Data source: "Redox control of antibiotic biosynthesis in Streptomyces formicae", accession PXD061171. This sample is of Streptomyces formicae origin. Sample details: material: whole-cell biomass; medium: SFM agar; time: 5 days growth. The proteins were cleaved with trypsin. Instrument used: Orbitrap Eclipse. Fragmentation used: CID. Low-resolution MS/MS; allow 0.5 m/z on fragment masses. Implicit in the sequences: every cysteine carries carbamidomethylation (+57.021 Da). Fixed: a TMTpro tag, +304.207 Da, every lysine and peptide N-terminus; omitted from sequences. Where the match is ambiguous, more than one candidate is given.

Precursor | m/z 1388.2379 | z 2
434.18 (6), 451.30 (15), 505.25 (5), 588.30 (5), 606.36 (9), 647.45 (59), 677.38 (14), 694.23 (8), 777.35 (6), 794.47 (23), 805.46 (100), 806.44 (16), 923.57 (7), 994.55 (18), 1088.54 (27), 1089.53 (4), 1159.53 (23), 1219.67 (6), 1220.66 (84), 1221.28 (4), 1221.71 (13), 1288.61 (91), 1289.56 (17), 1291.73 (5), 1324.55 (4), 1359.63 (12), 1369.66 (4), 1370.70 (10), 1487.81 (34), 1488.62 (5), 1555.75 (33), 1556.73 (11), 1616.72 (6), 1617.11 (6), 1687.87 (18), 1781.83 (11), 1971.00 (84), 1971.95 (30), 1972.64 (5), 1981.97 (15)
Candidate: EATAQPGEAEVPAPEAEFPVK
Confidence in the match: firm
Mods: only the fixed ones
Calculated mass: 2774.4624 Da
Mass error: -0.4 ppm
Backbone bonds with an ion: 14 of 20
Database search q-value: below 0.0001
Residues the ladder does not order: E1-A2, P6-E8, V11-P12, P14-E15, P19-V20
Annotated peaks:
434.18 6 ?
451.30 15 y1
505.25 5 b2
588.30 5 b3-18
606.36 9 b3
647.45 59 y3
677.38 14 b4
694.23 8 ?
777.35 6 a5
794.47 23 y4
805.46 100 b5
806.44 16 b5 isotope
923.57 7 y5
994.55 18 y6
1088.54 27 b8
1089.53 4 b8 isotope
1159.53 23 b9
1219.67 6 ?
1220.66 84 y8
1221.28 4 ?
1221.71 13 ?
1288.61 91 b10
1289.56 17 b10 isotope
1291.73 5 y9
1324.55 4 ?
1359.63 12 a11
1369.66 4 b11-18
1370.70 10 y10-18 or b11-17
1487.81 34 y11
1488.62 5 y11 isotope
1555.75 33 b13
1556.73 11 b13 isotope
1616.72 6 y12
1617.11 6 ?
1687.87 18 y13
1781.83 11 b15
1971.00 84 y16
1971.95 30 y16 isotope
1972.64 5 ?
1981.97 15 b17